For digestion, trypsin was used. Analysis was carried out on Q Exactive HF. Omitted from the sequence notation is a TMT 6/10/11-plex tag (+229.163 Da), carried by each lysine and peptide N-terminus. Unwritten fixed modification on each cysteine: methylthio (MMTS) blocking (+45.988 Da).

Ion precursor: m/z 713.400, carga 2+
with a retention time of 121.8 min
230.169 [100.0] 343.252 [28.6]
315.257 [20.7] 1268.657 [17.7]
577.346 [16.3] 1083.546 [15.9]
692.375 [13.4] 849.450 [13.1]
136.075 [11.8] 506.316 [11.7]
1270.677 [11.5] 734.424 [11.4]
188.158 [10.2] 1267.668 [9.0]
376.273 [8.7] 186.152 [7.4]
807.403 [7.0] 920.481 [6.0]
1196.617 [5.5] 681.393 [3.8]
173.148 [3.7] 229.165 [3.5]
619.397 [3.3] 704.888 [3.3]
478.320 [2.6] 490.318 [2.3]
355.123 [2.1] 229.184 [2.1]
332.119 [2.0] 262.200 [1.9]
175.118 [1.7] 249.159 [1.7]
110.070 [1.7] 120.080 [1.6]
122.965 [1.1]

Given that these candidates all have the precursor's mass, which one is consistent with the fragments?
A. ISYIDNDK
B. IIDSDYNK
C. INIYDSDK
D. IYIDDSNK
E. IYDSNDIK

D = IYIDDSNK. b and y ions matched: 3 for A, 4 for B, 3 for C, 12 for D and 5 for E.

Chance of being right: 99%
Explained peaks:
136.075  immonium Y
230.169  cleaved tag
315.257  a1+
343.252  b1+
376.273  y1+
478.320  a2+
490.318  y2+
506.316  b2+
577.346  y3+
619.397  b3+
692.375  y4+
704.888  precursor-NH3++
734.424  b4+
807.403  y5+
849.450  b5+
920.481  y6+
1083.546  y7+